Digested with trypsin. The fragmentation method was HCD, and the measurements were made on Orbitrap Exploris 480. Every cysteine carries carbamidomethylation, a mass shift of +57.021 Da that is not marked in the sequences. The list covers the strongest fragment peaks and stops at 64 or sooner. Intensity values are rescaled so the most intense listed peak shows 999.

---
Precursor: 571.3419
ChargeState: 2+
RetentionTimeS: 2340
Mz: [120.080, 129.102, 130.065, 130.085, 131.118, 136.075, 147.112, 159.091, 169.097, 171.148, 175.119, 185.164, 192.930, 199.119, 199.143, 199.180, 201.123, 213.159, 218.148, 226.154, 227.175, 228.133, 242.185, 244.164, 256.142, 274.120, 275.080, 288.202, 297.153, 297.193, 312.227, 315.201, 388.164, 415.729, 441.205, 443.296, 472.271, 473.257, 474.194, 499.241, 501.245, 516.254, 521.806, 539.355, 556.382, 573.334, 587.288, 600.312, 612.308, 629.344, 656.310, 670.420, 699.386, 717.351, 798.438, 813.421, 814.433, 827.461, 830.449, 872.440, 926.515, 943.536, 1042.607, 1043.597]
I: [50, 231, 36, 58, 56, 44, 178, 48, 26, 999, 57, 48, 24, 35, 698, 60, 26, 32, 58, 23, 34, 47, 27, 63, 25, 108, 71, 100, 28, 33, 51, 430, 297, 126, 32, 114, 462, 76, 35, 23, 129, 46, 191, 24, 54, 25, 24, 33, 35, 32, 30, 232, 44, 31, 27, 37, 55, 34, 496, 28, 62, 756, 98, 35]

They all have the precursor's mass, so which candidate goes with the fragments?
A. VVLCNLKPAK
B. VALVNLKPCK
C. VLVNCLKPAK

Selected: A, VVLCNLKPAK.

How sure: almost certain, 99%
Fragment assignments:
| m/z | ion |
|---|---|
| 129.102 | y1-H2O |
| 130.085 | y1-NH3 |
| 147.112 | y1 |
| 169.097 | internal-PA |
| 171.148 | a2 |
| 185.164 | internal-VL-CO |
| 199.143 | b2 |
| 201.123 | y2-NH3 |
| 213.159 | internal-VL |
| 218.148 | y2 |
| 226.154 | internal-KP |
| 228.133 | internal-NL |
| 242.185 | internal-LK |
| 274.120 | internal-LC |
| 275.080 | internal-CN |
| 297.193 | y3-H2O |
| 312.227 | b3 |
| 315.201 | y3 |
| 388.164 | internal-LCN |
| 415.729 | y7++ |
| 443.296 | y4 |
| 472.271 | y8++ |
| 501.245 | internal-LCNL |
| 516.254 | internal-CNLK |
| 521.806 | y9++ |
| 539.355 | y5-NH3 |
| 556.382 | y5 |
| 670.420 | y6 |
| 699.386 | b6 |
| 813.421 | y7-NH3 |
| 830.449 | y7 |
| 926.515 | y8-NH3 |
| 943.536 | y8 |
| 1042.607 | y9 |